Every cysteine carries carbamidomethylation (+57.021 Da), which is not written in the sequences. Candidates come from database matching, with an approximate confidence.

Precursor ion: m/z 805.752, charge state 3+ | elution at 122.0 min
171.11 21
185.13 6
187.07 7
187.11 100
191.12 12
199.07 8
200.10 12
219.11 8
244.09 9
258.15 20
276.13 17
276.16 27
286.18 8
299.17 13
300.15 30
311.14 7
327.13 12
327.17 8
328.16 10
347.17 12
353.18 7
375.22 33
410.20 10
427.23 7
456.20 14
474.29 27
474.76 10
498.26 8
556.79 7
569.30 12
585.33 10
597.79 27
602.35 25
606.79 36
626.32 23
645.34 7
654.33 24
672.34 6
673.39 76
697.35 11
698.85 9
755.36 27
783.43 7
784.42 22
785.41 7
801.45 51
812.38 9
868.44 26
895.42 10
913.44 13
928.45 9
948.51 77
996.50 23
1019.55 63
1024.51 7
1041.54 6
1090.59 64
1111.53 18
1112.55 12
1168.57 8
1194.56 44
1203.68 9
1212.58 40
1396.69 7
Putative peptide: IGEPTQELQDTLAAFQAQVVEK (99%)
PTMs: none | Molecular formula: C106H171N27O37 | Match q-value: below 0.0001 | Taxon: Paracoccus denitrificans | Observed mass: 2414.234 Da | Order not fixed by the main ion series: I1-G2, P4-T5, E21-K22
Ions assigned:
| m/z | ion |
|---|---|
| 171.11 | b2 |
| 185.13 | int. LA |
| 187.07 | int. GE |
| 191.12 | int. AF-CO |
| 200.10 | int. QA |
| 219.11 | int. AF |
| 244.09 | int. QD |
| 258.15 | y2-H2O |
| 276.16 | y2 |
| 286.18 | int. TLA |
| 299.17 | int. AQV |
| 300.15 | b3 |
| 327.17 | int. PTQ |
| 328.16 | int. QAQ |
| 347.17 | int. AFQ |
| 375.22 | y3 |
| 427.23 | int. QAQV |
| 474.29 | y4 |
| 474.76 | y8²⁺ |
| 498.26 | b5 |
| 569.30 | int. PTQEL |
| 585.33 | y5-NH3 |
| 602.35 | y5 |
| 626.32 | b6 |
| 673.39 | y6 |
| 755.36 | b7 |
| 783.43 | y7-H2O |
| 784.42 | y7-NH3 |
| 801.45 | y7 |
| 868.44 | b8 |
| 948.51 | y8 |
| 996.50 | b9 |
| 1019.55 | y9 |
| 1090.59 | y10 |
| 1111.53 | b10 |
| 1194.56 | b11-H2O |
| 1203.68 | y11 |
| 1212.58 | b11 |
| 1396.69 | b13 |

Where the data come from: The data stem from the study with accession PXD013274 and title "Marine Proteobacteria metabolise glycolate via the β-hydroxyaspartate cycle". The biological source of the sample is Paracoccus denitrificans PD1222. Proteolysis: trypsin. Acquired on Q Exactive.